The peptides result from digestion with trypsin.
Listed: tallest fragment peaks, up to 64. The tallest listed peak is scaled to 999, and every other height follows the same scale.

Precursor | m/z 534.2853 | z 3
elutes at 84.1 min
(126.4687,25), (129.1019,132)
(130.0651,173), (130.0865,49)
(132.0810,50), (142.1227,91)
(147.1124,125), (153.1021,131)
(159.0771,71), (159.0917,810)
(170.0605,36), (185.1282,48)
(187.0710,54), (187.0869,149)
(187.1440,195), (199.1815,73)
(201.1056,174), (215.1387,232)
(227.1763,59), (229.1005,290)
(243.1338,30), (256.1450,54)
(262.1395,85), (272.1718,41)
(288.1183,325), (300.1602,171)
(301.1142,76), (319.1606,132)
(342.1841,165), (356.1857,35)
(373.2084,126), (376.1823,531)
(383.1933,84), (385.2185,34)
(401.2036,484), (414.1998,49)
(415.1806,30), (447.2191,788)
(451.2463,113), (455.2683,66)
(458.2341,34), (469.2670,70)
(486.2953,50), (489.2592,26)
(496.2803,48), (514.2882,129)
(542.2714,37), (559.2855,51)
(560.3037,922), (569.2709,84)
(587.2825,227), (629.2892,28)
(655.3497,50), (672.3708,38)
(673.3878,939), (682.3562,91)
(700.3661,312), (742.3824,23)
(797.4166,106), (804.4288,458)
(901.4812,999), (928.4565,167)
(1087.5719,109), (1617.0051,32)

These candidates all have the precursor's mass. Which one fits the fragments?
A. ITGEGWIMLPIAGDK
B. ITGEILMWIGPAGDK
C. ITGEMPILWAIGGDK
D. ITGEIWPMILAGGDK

Candidate D. For the b and y ions, the match counts are 5 for A, 7 for B, 10 for C and 16 for D.

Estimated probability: 0.99
Ion assignments:
m/z 129.10: y1-H2O
m/z 130.09: y1-NH3
m/z 147.11: y1
m/z 159.08: int. TG
m/z 159.09: imm(W)
m/z 185.13: int. LA
m/z 187.07: int. GE
m/z 187.14: a2
m/z 199.18: int. IL-CO
m/z 201.11: int. PM-CO
m/z 215.14: b2
m/z 227.18: int. IL
m/z 229.10: int. PM
m/z 243.13: int. EI
m/z 262.14: y2
m/z 288.12: int. TGE
m/z 301.11: int. AGGD
m/z 319.16: y3
m/z 342.18: int. PMI
m/z 373.21: a4
m/z 376.18: y4
m/z 383.19: b4-H2O
m/z 401.20: b4
m/z 415.18: int. WPM
m/z 447.22: y5
m/z 451.25: y9++
m/z 455.27: int. PMIL
m/z 486.30: a5
m/z 496.28: b5-H2O
m/z 514.29: b5
m/z 560.30: y6
m/z 672.37: a6
m/z 673.39: y7
m/z 682.36: b6-H2O
m/z 700.37: b6
m/z 797.42: b7
m/z 804.43: y8
m/z 901.48: y9
m/z 928.46: b8